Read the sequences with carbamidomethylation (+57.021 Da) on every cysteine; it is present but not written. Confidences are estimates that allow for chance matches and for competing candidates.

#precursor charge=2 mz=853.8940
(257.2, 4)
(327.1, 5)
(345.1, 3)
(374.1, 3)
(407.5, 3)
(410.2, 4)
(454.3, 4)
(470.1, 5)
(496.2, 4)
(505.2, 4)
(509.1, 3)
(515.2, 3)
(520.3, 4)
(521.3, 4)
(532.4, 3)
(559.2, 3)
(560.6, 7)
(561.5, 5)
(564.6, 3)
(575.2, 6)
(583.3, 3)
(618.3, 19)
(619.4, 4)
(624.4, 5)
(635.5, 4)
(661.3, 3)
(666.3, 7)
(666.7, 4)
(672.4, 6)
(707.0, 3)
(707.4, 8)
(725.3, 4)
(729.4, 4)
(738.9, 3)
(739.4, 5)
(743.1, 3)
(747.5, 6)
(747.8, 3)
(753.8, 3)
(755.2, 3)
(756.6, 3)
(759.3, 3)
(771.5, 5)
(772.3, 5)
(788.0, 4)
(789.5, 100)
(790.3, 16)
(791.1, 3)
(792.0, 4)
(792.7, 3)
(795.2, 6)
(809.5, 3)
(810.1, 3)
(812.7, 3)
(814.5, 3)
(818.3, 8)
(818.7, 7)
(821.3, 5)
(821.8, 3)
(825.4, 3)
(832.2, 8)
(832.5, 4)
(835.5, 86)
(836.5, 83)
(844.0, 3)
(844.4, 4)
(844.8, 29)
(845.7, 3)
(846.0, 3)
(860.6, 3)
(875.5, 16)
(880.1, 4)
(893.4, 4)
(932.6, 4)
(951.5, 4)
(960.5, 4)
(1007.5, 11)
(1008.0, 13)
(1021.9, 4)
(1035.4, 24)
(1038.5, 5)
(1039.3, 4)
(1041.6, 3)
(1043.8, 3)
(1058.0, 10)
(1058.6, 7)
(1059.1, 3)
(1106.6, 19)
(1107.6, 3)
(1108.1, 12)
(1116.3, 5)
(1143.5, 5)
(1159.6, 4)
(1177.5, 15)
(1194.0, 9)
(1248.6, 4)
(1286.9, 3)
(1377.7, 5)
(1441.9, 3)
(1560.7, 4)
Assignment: LSEEAAACGAEGSDLVK 0.99
PTMs: only the fixed ones; Elemental formula: C69H115N19O29S; Precursor mass error: -5.5 ppm; Protein match: Uncharacterized protein (AB1Y20_003476, A0AB34JEL9); Position in protein: 180-196; Organism: Prymnesium parvum; Order not fixed by the main ion series: L1-E3, G12-V16
Peak identities: 844.8 prec-H2O++, 1035.4 y10+, 1106.6 y11+, 618.3 y6+, 875.5 y9+, 1177.5 y12+, 818.3 y8+, 747.5 y7+, 672.4 b7+, 1377.7 y14+, 832.5 b8+, 729.4 y7-H2O+, 1248.6 y13+, 960.5 b10+, 1560.7 b16+, 1159.6 y12-H2O+, 619.4 y6+ iso1, 1107.6 y11+ iso1, 583.3 b6-H2O+

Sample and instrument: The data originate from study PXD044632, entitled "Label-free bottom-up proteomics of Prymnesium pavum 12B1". The sample material stems from Prymnesium parvum. Conditions of this sample: strain: 12B1; material: lyophilized cell pellet; extract: tryptic peptides (urea/SDS lysate). The sample was digested using trypsin. Fragment spectra were generated by CID and measured on Orbitrap Fusion. Fragment tolerance: 0.5 m/z.